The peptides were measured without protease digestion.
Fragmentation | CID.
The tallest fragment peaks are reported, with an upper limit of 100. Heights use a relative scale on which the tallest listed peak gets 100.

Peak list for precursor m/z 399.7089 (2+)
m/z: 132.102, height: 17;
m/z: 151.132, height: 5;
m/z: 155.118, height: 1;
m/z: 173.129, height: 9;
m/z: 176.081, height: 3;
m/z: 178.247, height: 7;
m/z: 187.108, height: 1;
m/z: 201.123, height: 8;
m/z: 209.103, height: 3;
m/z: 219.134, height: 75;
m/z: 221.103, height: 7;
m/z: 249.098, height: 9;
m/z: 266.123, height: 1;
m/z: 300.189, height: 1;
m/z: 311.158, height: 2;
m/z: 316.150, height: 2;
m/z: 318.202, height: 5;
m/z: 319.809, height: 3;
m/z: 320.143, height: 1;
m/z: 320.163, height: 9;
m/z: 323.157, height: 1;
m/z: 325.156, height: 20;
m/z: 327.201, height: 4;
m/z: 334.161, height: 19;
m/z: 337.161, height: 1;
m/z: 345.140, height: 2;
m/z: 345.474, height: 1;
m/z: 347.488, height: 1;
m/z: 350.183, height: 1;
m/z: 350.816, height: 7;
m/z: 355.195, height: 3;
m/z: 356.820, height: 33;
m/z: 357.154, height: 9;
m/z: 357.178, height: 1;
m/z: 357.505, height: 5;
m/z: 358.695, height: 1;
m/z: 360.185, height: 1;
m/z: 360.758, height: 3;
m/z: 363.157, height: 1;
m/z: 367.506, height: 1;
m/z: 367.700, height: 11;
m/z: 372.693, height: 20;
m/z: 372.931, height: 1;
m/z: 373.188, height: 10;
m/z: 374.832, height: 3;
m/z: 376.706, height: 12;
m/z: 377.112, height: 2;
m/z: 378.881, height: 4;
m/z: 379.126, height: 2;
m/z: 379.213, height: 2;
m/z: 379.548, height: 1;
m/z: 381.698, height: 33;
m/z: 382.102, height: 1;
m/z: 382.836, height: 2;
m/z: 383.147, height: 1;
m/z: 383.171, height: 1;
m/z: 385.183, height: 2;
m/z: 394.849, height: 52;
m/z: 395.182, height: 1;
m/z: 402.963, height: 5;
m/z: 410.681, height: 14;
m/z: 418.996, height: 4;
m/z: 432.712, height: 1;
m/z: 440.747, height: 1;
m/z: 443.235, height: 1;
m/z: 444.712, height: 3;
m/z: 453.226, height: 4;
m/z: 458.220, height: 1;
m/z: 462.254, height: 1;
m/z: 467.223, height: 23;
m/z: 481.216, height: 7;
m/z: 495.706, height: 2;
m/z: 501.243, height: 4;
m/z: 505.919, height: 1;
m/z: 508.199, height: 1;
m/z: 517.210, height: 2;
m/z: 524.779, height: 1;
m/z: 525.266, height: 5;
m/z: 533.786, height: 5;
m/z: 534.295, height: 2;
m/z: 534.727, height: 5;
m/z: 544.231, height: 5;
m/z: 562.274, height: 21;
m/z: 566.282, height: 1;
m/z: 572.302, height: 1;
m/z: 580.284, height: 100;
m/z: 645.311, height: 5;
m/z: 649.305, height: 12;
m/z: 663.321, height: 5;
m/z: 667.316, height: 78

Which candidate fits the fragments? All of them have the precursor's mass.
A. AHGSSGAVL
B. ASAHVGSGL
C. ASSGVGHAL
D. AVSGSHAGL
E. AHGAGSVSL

Answer: E (AHGAGSVSL). Compare the matched b and y ions: 5 for A, 3 for B, 3 for C, 3 for D and 11 for E.

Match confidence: 99%
Ions assigned:
132.102  y1
187.108  internal-SV
201.123  y2-H2O
209.103  b2
219.134  y2
266.123  b3
300.189  y3-H2O
318.202  y3
325.156  b8-H2O++
334.161  b8++
337.161  b4
462.254  y5
481.216  b6
562.274  b7-H2O
572.302  y7-H2O
580.284  b7
649.305  b8-H2O
667.316  b8